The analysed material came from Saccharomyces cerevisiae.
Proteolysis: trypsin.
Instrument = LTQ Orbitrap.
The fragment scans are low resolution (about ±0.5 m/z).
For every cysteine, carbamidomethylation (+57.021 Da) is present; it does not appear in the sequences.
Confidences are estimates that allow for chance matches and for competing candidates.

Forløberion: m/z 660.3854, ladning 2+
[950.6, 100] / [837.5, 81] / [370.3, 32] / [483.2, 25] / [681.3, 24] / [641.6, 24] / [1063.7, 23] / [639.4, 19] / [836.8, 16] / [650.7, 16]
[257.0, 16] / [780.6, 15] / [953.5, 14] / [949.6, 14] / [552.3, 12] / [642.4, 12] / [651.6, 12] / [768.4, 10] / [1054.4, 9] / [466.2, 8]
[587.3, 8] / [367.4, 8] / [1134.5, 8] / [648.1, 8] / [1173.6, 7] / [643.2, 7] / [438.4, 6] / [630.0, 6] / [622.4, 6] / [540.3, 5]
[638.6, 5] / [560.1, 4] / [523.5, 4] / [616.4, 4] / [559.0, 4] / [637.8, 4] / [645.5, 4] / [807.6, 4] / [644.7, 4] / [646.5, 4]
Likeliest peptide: NAAIIGVENATLK(+6)
Assignment confidence: 0.99
Not ruled out: nothing close
Explained intensity: 70%
Backbone bonds with an ion: 9 of 12
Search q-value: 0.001
From protein: tRNA (uracil-O(2)-)-methyltransferase (TRM44, Q02648)
Organism: Saccharomyces cerevisiae
Order taken from the database: N1-A3, L12-K13
Peak assignments: 367.4 y3 | 438.4 y4 | 552.3 y5 | 681.3 y6 | 780.6 y7 | 837.5 y8 | 950.6 y9 | 1063.7 y10 | 257.0 b3 | 370.3 b4 | 483.2 b5 | 540.3 b6 | 639.4 b7 | 768.4 b8 | 953.5 b10 | 1054.4 b11 | 559.0 y11-H2O^2+ | 466.2 b5-NH3 | 622.4 b7-NH3